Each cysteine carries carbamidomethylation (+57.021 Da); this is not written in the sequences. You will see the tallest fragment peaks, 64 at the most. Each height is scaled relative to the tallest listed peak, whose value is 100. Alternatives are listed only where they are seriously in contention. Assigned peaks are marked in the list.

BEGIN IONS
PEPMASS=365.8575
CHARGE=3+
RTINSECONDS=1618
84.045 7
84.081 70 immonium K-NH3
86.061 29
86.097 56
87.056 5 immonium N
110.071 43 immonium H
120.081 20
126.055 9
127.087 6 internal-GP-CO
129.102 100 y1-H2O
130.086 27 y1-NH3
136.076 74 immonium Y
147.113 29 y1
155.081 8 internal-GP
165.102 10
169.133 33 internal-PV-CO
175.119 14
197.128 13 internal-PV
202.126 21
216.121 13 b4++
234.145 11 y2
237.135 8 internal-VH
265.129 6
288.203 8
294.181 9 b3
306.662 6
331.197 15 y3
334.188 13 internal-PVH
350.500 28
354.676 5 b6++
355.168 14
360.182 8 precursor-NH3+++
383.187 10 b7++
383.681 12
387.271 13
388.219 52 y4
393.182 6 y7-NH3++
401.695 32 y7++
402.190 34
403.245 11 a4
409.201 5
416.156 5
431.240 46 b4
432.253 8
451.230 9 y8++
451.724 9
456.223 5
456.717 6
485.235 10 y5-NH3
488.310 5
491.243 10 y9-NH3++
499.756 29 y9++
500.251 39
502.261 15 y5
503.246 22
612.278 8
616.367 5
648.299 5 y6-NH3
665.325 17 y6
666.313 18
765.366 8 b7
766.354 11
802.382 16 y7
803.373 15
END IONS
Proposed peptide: PPVHYNGPSK
Probability: 99%
Lower-ranked matches: none close
Matched intensity: 63% | Cleavages seen: 9 of 9 | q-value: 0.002 | Measured neutral mass: 1094.551 Da | Stretches of unproven order: none

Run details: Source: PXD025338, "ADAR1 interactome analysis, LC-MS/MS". Organism(s): Homo sapiens. The protease used was trypsin. Mass spectrometer Q Exactive, fragmentation HCD.